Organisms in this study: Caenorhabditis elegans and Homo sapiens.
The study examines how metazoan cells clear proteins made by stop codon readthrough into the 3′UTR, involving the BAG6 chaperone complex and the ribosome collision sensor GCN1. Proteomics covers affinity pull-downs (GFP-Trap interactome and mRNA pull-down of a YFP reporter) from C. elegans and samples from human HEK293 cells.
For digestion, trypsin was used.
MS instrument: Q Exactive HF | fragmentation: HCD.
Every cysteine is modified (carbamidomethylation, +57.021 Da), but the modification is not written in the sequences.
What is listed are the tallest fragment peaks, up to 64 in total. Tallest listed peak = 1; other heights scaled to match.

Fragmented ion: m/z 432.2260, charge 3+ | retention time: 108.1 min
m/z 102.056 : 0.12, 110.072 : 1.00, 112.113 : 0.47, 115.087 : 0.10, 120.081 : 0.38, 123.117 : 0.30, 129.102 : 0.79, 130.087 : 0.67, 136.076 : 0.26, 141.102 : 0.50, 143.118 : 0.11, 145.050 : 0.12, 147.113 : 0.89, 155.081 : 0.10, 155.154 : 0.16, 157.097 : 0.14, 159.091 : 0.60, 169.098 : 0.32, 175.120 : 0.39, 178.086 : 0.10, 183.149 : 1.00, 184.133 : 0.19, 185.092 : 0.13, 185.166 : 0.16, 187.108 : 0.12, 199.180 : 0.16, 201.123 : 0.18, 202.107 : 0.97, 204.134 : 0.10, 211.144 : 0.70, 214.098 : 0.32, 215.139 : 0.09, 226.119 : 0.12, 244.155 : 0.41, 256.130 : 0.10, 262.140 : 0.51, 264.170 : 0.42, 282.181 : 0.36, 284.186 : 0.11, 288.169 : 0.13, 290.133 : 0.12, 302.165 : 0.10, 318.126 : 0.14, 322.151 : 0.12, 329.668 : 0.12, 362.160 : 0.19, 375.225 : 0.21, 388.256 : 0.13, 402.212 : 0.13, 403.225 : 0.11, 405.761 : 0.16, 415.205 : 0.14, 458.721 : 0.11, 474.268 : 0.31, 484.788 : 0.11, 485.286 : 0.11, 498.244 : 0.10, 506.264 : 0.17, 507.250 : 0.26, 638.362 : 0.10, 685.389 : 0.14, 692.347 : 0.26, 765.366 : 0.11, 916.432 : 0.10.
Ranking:
  (+26)-LAAPSHWMLDK (prob. 85%)
Modified residues: an acetaldehyde adduct on the N-terminus | Mass error: +1.7 ppm | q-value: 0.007 | Organism: Caenorhabditis elegans | Measured neutral mass: 1293.656 Da
Labelled peaks: imm H = 110.072 | a(1) = 112.113 | y(1)-H2O = 129.102 | y(1)-NH3 = 130.087 | AP-CO internal = 141.102 | y(1) = 147.113 | PS-CO internal = 157.097 | imm W = 159.091 | AP internal = 169.098 | a(2) = 183.149 | PS internal = 185.092 | b(2) = 211.144 | APS internal = 256.130 | y(2) = 262.140 | b(3)-H2O = 264.170 | b(3) = 282.181 | WM-CO internal = 290.133 | b(6)²⁺ = 302.165 | WM internal = 318.126 | PSH internal = 322.151 | y(3) = 375.225 | y(6)²⁺ = 415.205 | y(7)²⁺ = 458.721 | y(8)-H2O²⁺ = 498.244 | y(4) = 506.264 | y(8)²⁺ = 507.250 | y(5) = 692.347 | y(7) = 916.432